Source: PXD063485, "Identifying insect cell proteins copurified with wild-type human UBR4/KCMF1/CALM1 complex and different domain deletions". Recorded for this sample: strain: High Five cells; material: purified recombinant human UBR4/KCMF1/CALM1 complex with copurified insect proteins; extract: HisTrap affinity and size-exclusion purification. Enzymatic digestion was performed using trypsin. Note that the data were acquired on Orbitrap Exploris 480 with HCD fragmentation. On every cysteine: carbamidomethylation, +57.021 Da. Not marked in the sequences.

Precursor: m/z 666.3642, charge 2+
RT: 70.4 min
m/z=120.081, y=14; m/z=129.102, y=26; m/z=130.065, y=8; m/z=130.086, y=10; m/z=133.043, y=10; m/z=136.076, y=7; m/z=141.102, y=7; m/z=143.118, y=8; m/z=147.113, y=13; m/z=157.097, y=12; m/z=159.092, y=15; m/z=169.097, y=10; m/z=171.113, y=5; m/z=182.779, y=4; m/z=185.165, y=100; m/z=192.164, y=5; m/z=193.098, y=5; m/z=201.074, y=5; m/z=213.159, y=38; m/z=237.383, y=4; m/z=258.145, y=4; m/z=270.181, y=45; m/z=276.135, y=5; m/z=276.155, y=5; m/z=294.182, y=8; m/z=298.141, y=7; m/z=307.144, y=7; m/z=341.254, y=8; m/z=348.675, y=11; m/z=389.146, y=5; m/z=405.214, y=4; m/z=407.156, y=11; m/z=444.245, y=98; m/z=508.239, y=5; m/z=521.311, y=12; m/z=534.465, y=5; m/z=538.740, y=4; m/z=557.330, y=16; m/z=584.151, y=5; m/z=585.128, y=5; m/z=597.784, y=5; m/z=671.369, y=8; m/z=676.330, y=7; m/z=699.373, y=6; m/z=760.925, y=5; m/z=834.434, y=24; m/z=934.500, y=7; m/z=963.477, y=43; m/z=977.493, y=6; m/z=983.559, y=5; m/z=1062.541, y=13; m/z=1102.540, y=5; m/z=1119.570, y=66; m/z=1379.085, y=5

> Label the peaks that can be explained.
147.113,y1 +K
276.155,y2 +E
444.245,y4 +PA
557.330,y5 +L
671.369,y6 +N
834.434,y7 +Y
963.477,y8 +E
1062.541,y9 +V
1119.570,y10 +G
213.159,b2 +VL
270.181,b3 +G
129.102,y1-18
130.086,y1-17
258.145,y2-18
1102.540,y10-17
185.165,a2
141.102,int. PA-28
143.118,int. LG-28
157.097,int. GV
169.097,int. PA
171.113,int. LG
298.141,int. PAE
389.146,int. EYN-18
407.156,int. EYN
136.076,immonium Y

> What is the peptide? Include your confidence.
* VLGVEYNLPAEK [0.99]

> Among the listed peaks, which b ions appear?
b2 and b3.